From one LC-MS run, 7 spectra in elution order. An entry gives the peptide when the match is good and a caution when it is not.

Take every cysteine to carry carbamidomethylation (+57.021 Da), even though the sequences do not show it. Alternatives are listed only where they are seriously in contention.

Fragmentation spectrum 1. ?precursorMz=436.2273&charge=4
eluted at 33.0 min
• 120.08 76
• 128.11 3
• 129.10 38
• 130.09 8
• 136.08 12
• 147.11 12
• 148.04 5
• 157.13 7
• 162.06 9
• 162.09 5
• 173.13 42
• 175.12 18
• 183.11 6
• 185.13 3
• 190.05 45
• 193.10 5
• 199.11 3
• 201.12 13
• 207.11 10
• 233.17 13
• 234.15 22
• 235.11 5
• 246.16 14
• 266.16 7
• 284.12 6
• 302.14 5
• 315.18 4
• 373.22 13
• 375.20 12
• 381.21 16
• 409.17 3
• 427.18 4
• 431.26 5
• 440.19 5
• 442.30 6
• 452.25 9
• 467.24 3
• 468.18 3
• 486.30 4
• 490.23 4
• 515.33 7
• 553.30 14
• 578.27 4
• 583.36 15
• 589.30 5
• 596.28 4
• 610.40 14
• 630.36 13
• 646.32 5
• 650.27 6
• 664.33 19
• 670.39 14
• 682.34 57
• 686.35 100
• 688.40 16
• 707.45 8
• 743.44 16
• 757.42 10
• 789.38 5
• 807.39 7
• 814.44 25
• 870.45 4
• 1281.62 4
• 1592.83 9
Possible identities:
#1 IFSIESNHKPVDEAR, probability 95%
Backbone bonds with an ion: 8 of 14
From protein: Eukaryotic translation initiation factor 5B (A0A5K4FB40)
Identified fragments: 686.35 y6, 120.08 imm. F, 814.44 y7, 175.12 y1, 246.16 y2, 233.17 a2, 375.20 y3, 589.30 y5, 490.23 y4, 1281.62 y11, 467.24 internal-SNHK, 468.18 internal-ESNH

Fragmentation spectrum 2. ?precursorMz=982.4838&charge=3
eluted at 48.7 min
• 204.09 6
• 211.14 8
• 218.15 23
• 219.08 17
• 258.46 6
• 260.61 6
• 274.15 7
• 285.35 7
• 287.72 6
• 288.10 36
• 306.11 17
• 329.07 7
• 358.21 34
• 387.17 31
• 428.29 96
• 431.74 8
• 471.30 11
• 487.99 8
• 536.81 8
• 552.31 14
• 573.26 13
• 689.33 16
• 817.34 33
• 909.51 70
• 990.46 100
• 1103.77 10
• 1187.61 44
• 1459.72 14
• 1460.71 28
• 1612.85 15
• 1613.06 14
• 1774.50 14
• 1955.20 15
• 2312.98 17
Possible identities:
#1 VDHSHITAEPPTNYEDVMPVNQLPNK, probability 60%
Identified fragments: 990.46 b9, 909.51 y8, 358.21 y3, 689.33 b6, 552.31 internal-PVNQL, 573.26 internal-PPTNY, 471.30 y4

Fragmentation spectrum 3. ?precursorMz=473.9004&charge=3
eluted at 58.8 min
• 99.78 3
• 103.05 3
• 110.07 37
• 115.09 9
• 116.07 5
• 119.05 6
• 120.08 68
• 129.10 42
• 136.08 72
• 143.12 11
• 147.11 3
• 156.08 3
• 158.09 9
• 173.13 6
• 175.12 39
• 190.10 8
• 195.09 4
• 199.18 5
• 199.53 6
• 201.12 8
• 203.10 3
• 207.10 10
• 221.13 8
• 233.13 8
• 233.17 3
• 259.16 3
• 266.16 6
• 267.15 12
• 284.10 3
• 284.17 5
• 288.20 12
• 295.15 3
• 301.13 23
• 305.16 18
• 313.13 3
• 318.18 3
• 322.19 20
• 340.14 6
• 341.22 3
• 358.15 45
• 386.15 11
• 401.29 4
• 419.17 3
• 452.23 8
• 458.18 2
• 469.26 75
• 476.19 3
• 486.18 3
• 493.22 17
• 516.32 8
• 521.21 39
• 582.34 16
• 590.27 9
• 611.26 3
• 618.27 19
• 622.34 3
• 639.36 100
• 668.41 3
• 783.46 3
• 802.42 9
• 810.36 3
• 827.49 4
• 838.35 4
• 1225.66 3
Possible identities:
#1 YHGYPYGLFFR, probability 99%
Backbone bonds with an ion: 9 of 10
From protein: Dolichyl-diphosphooligosaccharide-proteinglycos yl transferase-related (G4VH66)
Identified fragments: 639.36 y5, 469.26 y3, 136.08 imm. Y, 120.08 imm. F, 358.15 b3, 175.12 y1, 521.21 b4, 110.07 imm. H, 301.13 b2, 322.19 y2, 618.27 b5, 305.16 y2-NH3, 493.22 a4, 582.34 y4, 267.15 internal-FF-CO, 590.27 a5, 802.42 y6, 158.09 y1-NH3, 452.23 y3-NH3, 340.14 b3-H2O, 195.09 internal-HG, 838.35 b7, 318.18 internal-GLF, 810.36 a7, 622.34 y5-NH3, 295.15 internal-FF

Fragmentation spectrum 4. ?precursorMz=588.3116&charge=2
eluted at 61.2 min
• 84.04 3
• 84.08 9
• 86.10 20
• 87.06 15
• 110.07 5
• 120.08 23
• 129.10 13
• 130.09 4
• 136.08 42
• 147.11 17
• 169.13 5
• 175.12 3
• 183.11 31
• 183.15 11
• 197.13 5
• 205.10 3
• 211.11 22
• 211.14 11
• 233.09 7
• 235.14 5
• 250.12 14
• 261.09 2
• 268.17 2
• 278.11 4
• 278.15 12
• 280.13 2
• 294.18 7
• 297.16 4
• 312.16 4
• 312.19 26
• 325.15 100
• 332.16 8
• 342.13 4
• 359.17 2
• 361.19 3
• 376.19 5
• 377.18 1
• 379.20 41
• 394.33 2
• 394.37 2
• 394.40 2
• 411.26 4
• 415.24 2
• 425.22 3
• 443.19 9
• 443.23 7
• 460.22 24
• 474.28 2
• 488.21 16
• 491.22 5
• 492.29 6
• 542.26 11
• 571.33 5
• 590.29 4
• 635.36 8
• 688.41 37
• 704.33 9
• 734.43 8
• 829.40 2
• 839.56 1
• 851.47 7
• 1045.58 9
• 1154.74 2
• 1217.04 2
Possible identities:
#1 (pyro)-QVNYVPITMK, probability 99%
Backbone bonds with an ion: 7 of 9
Identified fragments: 325.15 b3, 136.08 imm. Y, 379.20 y3, 688.41 y6, 183.11 a2, 312.19 internal-PIT, 460.22 a4, 211.11 b2, 86.10 imm. L/I, 147.11 y1, 488.21 b4, 87.06 imm. N, 250.12 internal-NY-CO, 129.10 y1-H2O, 278.15 y2, 211.14 internal-PI, 183.15 internal-PI-CO, 84.08 imm. K-NH3, 294.18 internal-PIT-H2O, 851.47 y7, 443.23 internal-PITM, 492.29 y4, 571.33 y5-H2O, 169.13 internal-VP-CO, 197.13 internal-VP, 130.09 y1-NH3, 411.26 internal-VPIT, 297.16 a3, 278.11 internal-NY, 361.19 y3-H2O, 84.04 a1, 474.28 y4-H2O, 377.18 internal-VNY
Further peaks fit a co-eluting peptide: RLHVEVPVDPVYKPEDLFVNVDSNR (5+, m/z 588.11): 175.12 y1, 376.19 y3, 491.22 y4, 590.29 y5, 635.36 b5, 704.33 y6, 734.43 b6, 1045.58 b9

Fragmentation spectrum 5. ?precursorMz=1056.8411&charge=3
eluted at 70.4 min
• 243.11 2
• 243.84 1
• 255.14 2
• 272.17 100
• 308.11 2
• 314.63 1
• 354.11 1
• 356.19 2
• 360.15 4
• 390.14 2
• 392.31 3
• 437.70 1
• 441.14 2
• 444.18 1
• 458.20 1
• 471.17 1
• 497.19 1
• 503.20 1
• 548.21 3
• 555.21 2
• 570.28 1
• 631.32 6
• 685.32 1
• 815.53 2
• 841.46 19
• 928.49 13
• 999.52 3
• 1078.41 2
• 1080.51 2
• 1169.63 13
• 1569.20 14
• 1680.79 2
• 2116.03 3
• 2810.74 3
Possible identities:
#1 ASTQCFYETNLNNTNQLIGASPLPFDPR, probability 90%
Backbone bonds with an ion: 7 of 27
From protein: Putative brefeldin A-inhibited guanine nucleotide-exchange protein (A0A3Q0KMF2)
Identified fragments: 272.17 y2, 841.46 y7, 928.49 y8, 1169.63 y11, 631.32 y5, 360.15 internal-PFD, 999.52 y9, 548.21 b5, 255.14 y2-NH3, 308.11 internal-CF, 243.11 internal-NQ, 356.19 internal-NQL, 390.14 internal-TQC, 471.17 internal-CFY

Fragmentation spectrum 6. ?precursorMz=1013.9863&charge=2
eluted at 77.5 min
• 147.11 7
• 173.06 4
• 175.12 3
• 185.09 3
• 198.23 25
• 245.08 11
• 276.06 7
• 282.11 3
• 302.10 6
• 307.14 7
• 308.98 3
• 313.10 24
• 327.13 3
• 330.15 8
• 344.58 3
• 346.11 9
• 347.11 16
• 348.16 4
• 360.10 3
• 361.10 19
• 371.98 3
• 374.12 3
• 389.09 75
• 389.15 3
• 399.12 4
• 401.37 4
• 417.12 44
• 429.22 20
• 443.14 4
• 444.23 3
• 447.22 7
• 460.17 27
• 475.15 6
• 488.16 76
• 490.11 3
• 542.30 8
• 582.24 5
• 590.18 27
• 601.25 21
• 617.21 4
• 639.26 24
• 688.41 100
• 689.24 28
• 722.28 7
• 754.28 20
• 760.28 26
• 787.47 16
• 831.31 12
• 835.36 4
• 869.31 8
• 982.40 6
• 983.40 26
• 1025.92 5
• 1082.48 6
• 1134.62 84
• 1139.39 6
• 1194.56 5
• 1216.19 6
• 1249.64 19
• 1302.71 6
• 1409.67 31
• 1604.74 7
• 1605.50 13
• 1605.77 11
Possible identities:
#1 CNMVICDPSYVPTMVIK, probability 90%
Backbone bonds with an ion: 6 of 16
From protein: Rab GDP dissociation inhibitor (G4VC26)
Identified fragments: 688.41 y6, 1134.62 y10, 488.16 b4-NH3, 389.09 b3-NH3, 1409.67 y12, 760.28 b6-H2O, 601.25 b5-NH3, 429.22 internal-VPTM, 1249.64 y11, 787.47 y7, 542.30 internal-PTMVI, 330.15 internal-PTM, 276.06 internal-CD, 447.22 internal-PSYV, 147.11 y1, 348.16 internal-PSY, 389.15 internal-ICD, 185.09 internal-PS

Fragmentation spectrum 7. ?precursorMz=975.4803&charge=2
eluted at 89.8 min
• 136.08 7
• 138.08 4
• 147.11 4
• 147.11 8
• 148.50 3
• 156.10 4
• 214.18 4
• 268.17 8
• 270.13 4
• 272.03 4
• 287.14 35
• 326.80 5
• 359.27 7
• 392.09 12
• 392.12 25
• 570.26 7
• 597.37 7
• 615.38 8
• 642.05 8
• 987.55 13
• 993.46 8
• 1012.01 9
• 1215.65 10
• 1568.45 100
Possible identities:
#1 (ac)-MLATEM(ox)DLDSAVQQVLK, probability 90%
Backbone bonds with an ion: 6 of 16
From protein: 40S ribosomal protein S12 (G4VAJ9)
Identified fragments: 287.14 b2, 987.55 y9, 1215.65 y11, 147.11 y1, 615.38 y5, 359.27 y3, 570.26 b5-H2O

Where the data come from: The sample was obtained from Schistosoma mansoni. Adult worms perfused from mice at 45 days, fixed in RNAlater, microdissected; sonicated, RapiGest denaturation, reduction/alkylation, trypsin digestion; nano-LC-MS/MS DDA on Q Exactive HF, Orbitrap Fusion (CID/HCD) or Q Exactive (geLC). The sample: material: esophageal fragment; time: adult, 45 days after mouse infection. Proteolytic enzyme: trypsin.